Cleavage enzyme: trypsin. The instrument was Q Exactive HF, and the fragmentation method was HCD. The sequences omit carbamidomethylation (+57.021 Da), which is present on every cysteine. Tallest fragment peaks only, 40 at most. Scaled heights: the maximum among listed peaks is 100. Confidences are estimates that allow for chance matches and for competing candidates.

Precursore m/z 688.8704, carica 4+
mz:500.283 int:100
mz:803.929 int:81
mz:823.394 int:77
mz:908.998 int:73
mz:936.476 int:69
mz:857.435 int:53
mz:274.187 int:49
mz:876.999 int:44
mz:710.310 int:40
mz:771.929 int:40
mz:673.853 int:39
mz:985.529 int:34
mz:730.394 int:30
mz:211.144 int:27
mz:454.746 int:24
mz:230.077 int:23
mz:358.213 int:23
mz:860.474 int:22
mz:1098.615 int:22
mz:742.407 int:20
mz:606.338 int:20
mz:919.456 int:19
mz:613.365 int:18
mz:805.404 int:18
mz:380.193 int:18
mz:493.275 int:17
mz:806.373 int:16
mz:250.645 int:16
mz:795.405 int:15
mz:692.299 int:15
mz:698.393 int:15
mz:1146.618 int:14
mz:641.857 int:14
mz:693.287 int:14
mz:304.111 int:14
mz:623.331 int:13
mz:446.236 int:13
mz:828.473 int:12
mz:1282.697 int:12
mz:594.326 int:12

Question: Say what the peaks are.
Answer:
mz,ion
274.187,y2
500.283,y4
250.645,y4²⁺
613.365,y5
742.407,y6
857.435,y7
985.529,y8
1098.615,y9
623.331,y10²⁺
673.853,y11²⁺
730.394,y12²⁺
803.929,y13²⁺
860.474,y14²⁺
908.998,y15²⁺
606.338,y15³⁺
230.077,b2
710.310,b6
823.394,b7
936.476,b8
1146.618,b10
1282.697,y11-CH4SO
641.857,y11-CH4SO²⁺
698.393,y12-CH4SO²⁺
771.929,y13-CH4SO²⁺
828.473,y14-CH4SO²⁺
876.999,y15-CH4SO²⁺
692.299,b6-H2O
693.287,b6-NH3
806.373,b7-NH3
919.456,b8-NH3
795.405,a7
211.144,internal-LP
358.213,internal-PLF
380.193,internal-IEH
493.275,internal-IEHL

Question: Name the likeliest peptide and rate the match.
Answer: DNTIEHLLPLFLTM(+15.99)LKDEIPEVR (99%)

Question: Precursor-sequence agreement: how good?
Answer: Theoretical m/z 688.8702; mass error +0.3 ppm.

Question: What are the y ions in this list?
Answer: y2, y4, y5, y6, y7, y8, y9, y10, y11, y12, y13, y14 and y15.

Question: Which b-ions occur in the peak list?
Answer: b2, b6, b7, b8 and b10.

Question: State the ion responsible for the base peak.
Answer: The ion at m/z 500.283 is y4, corresponding to the last 4 residues (PEVR), charge 1+.